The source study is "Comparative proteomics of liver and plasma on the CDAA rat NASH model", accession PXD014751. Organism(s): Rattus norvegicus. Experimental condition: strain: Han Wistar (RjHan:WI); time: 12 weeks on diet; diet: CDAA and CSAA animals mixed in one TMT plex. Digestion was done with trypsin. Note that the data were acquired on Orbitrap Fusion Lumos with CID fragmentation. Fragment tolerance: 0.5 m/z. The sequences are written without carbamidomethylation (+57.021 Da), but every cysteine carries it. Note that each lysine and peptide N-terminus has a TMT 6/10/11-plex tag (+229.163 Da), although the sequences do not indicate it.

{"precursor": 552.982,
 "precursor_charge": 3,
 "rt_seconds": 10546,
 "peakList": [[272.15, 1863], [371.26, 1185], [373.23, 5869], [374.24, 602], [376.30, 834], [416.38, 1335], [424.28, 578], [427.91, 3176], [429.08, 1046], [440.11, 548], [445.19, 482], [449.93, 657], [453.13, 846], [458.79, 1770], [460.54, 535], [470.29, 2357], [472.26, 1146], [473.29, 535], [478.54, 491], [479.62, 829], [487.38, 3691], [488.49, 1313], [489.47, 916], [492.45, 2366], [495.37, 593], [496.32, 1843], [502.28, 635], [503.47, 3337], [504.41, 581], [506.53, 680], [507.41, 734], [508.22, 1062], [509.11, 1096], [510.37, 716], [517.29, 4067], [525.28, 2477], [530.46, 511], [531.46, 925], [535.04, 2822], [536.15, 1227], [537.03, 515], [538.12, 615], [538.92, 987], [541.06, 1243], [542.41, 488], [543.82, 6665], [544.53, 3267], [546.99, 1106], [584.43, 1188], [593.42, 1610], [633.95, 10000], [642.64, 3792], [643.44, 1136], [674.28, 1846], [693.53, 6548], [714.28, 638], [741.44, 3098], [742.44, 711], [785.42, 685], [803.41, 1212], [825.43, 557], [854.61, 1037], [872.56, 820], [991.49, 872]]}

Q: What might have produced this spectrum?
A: AELVVIEDSVTPR
Assignment confidence: 99%

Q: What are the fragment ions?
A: 272.15 (y2+), 373.23 (y3+), 472.26 (y4+), 674.28 (y6+), 803.41 (y7+), 458.79 (y8++), 508.22 (y9++), 741.44 (b5+), 854.61 (b6+), 427.91 (b6++), 492.45 (b7++), 593.42 (b9++), 693.53 (b11++), 785.42 (y7-H2O+), 449.93 (y8-H2O++), 525.28 (b3-H2O+), 541.06 (b8-H2O++), 584.43 (b9-H2O++), 633.95 (b10-H2O++), 546.99 (prec-H2O+++), 374.24 (y3+ isotope), 742.44 (b5+ isotope)

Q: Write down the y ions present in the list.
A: y2, y3, y4, y6, y7, y8 and y9.

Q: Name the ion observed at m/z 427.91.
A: m/z 427.91 is due to b6++, that is, the first 6 residues (AELVVI), charge 2+.

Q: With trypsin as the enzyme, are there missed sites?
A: None present.